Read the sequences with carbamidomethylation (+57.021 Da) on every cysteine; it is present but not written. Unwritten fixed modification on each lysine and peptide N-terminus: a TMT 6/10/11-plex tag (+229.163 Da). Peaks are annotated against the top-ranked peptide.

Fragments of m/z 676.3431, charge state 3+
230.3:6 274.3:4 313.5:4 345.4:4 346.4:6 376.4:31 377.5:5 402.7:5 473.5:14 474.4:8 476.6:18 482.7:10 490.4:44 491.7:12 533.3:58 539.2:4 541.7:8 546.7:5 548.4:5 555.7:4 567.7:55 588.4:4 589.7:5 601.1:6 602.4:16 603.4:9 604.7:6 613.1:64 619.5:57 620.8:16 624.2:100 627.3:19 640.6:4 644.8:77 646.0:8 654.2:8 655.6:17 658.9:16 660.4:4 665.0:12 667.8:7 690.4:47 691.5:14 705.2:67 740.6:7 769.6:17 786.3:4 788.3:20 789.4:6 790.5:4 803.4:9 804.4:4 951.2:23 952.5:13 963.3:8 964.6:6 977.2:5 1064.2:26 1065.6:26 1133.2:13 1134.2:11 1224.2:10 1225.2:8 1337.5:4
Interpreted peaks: 376.4 is y1, 490.4 is y2, 619.5 is y3, 690.4 is y4, 803.4 is y5, 963.3 is y6, 482.7 is y6^2+, 620.8 is y8^2+, 588.4 is b3, 788.3 is b5, 951.2 is b6, 476.6 is b6^2+, 1064.2 is b7, 533.3 is b7^2+, 613.1 is b8^2+, 1337.5 is b9, 705.2 is b10^2+, 769.6 is b11^2+, 602.4 is y3-NH3, 786.3 is y5-NH3, 660.4 is b9-H2O^2+, 377.5 is y1 M+1, 691.5 is y4 M+1, 789.4 is b5 M+1, 804.4 is y5 M+1
Best hit: NDEAEYICIAENK
Confidence: 0.99
Calculated monoisotopic mass: 2026.0083 Da; Bonds covered: 9 of 12; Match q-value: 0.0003; Species: Homo sapiens; Order not shown by the fragments: N1-E3, A4-E5

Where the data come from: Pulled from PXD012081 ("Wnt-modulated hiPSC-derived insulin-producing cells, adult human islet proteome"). Biological source: Homo sapiens. Protein cleavage by trypsin. Instrument: Orbitrap Fusion; fragmentation: CID. Fragments were measured at unit resolution, so match them within 0.5 m/z.